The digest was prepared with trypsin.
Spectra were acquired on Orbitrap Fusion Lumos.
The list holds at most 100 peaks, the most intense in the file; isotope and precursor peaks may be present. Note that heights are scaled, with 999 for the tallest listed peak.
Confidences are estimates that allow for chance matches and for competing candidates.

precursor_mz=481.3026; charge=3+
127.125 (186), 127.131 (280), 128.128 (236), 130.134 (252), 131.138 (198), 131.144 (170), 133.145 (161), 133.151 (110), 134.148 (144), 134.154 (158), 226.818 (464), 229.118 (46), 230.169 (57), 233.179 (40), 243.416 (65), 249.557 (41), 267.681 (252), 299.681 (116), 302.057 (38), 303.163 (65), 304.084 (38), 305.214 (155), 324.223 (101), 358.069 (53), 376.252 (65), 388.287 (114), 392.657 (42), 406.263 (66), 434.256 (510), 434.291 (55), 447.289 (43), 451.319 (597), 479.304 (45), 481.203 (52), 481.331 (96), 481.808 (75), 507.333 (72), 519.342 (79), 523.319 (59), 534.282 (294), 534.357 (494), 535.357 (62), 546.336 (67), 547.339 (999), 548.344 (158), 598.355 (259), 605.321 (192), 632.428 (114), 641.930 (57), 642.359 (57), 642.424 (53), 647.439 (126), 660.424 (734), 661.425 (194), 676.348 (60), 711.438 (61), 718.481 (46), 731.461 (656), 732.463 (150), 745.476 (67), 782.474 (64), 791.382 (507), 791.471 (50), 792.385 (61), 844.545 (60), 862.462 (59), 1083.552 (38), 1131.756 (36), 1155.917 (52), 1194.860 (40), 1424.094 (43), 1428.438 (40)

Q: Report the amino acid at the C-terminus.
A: The residue is lysine (K).

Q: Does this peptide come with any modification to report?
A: Yes, as follows: a TMTpro tag on the N-terminus, oxidation on M6 and a TMTpro tag on K7.

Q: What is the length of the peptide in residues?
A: The peptide has 7 residues.

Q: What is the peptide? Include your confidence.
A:
#1 [TMTpro]-ELLALM[Oxidation]K[TMTpro] (confidence 99%)

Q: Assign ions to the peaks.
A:
y1: 451.319
y2: 598.355
y2^2+: 299.681
y3: 711.438
y4: 782.474
b1: 434.256
b2: 547.339
b3: 660.424
b4: 731.461
b5: 844.545
y1-17: 434.291
y2-64: 534.357
y2-64^2+: 267.681
y3-64: 647.439
y4-64: 718.481
a1: 406.263
a2: 519.342
a3: 632.428
intact tag: 305.214
reporter: 127.125
reporter: 127.131
reporter: 128.128
reporter: 130.134
reporter: 131.138
reporter: 131.144
reporter: 133.145
reporter: 133.151
reporter: 134.148
reporter: 134.154
y2-64 M+1: 535.357
b2 M+1: 548.344
b3 M+1: 661.425
b4 M+1: 732.463